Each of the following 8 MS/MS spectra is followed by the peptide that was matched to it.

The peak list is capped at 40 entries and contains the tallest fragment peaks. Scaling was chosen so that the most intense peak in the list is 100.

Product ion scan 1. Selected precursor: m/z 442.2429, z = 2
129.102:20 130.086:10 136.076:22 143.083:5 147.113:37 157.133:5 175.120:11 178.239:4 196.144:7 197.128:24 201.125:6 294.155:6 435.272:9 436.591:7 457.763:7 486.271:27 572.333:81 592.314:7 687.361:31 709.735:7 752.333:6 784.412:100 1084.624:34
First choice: VPDHFIR
Confidence: 0.98
Peak annotations: y1 175.120; y3 435.272; y4 572.333; y5 687.361; y6 784.412; b2 197.128

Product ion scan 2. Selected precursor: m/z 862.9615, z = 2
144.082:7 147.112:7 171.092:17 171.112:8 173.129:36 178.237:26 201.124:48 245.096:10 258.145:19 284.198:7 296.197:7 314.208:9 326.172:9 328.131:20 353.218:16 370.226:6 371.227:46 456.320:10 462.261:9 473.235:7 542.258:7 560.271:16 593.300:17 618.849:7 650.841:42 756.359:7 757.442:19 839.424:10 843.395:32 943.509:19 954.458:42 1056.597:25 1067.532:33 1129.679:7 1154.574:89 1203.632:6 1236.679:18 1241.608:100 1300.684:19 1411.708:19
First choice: SLLGISPTLSYMSLDK
Confidence: 0.99
Peak annotations: y1 147.112; y4 462.261; y5 593.300; y6 756.359; y7 843.395; y10 1154.574; y11 1241.608; y13 1411.708; b2 201.124; b3 314.208; b4 371.227; b3-18 296.197; b4-18 353.218; a2 173.129; internal LG 171.112; internal GIS 258.145; internal LLG 284.198

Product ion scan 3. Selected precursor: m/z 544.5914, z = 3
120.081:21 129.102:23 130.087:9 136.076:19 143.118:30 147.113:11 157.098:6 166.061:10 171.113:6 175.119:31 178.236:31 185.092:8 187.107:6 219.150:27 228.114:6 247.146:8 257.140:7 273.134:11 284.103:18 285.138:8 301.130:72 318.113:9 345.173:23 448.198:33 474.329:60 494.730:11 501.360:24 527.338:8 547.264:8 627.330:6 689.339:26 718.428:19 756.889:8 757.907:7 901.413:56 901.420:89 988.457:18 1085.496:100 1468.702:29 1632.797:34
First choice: YHFVPSPDTHFER
Confidence: 0.99
Peak annotations: y1 175.119; y5 689.339; y5(2+) 345.173; y7 901.413; y8 988.457; y8(2+) 494.730; y9 1085.496; y12 1468.702; b2 301.130; b3 448.198; b4 547.264; a2 273.134; internal PS-28 157.098; internal PS 185.092; internal FV-28 219.150; internal FV 247.146; internal HF-28 257.140; internal HF 285.138; imm F 120.081; imm Y 136.076

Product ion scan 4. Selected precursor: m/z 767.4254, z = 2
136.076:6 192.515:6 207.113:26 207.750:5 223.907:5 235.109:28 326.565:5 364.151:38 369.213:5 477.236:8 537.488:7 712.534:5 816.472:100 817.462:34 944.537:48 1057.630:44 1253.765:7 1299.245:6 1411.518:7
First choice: AYEILQPAAAALFR
Confidence: 0.90
Peak annotations: y8 816.472; y9 944.537; y10 1057.630; b2 235.109; b3 364.151; b4 477.236; a2 207.113; imm Y 136.076

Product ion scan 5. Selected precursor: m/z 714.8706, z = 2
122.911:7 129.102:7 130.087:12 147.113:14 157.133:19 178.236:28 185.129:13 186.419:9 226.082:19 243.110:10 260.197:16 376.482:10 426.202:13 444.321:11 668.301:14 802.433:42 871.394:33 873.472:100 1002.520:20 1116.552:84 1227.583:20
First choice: LAQNEANEDALLK
Confidence: 0.99
Peak annotations: y1 147.113; y2 260.197; y4 444.321; y7 802.433; y8 873.472; y9 1002.520; y10 1116.552; b2 185.129; y1-18 129.102; y1-17 130.087; y11-17 1227.583; a2 157.133; internal QN 243.110

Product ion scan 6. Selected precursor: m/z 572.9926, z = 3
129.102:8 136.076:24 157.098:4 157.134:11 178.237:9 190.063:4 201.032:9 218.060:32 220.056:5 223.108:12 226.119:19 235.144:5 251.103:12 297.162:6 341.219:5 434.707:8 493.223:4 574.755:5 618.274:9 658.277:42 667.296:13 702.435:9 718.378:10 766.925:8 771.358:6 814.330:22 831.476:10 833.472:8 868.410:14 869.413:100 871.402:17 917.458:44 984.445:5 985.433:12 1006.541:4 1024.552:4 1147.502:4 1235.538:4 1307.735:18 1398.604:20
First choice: AIPQAVIDASGPKQPPK
Confidence: 0.90
Peak annotations: y3 341.219; y4(2+) 235.144; y10 1024.552; y13 1307.735; y15(2+) 766.925; y1-18 129.102; y10-18 1006.541; a2 157.134

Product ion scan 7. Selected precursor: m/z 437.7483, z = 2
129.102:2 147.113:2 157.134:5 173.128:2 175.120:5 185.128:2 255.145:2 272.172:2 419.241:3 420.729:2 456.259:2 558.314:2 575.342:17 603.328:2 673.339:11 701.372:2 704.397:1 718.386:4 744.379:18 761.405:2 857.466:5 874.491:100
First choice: LADRFPR
Confidence: 0.99
Peak annotations: y1 175.120; y2 272.172; y3 419.241; y4 575.342; y6 761.405; b2 185.128; b4 456.259; b5 603.328; y2-17 255.145; y4-17 558.314; y5-17 673.339; y6-17 744.379; a2 157.134; p 874.491

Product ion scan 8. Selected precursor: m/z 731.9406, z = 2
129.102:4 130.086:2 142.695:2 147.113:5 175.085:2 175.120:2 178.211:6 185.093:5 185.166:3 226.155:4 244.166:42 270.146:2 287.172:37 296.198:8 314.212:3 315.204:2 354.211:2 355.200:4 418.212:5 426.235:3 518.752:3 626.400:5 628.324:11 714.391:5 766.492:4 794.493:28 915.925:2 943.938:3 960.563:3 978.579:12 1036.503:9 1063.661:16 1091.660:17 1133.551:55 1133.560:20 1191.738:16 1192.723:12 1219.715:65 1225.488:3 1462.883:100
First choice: RLLATAPAPSLQPK
Confidence: 0.90
Peak annotations: y1 147.113; y2 244.166; b6 626.400; b8 794.493; b10 978.579; b11 1091.660; b12 1219.715; y1-18 129.102; y1-17 130.086; y2-18 226.155; y3-18 354.211; y3-17 355.200; b10-18 960.563; a8 766.492; a11 1063.661; p 1462.883; internal TAP 270.146; internal PSLQ 426.235

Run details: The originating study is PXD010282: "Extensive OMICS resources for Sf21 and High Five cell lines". Species in the dataset: Spodoptera frugiperda and Trichoplusia ni. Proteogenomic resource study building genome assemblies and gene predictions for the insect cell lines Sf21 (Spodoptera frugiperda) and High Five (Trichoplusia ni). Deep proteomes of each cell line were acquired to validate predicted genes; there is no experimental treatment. The peptides result from digestion with trypsin. Fragment m/z values are singly charged equivalents where a charge could be assigned, and as recorded otherwise.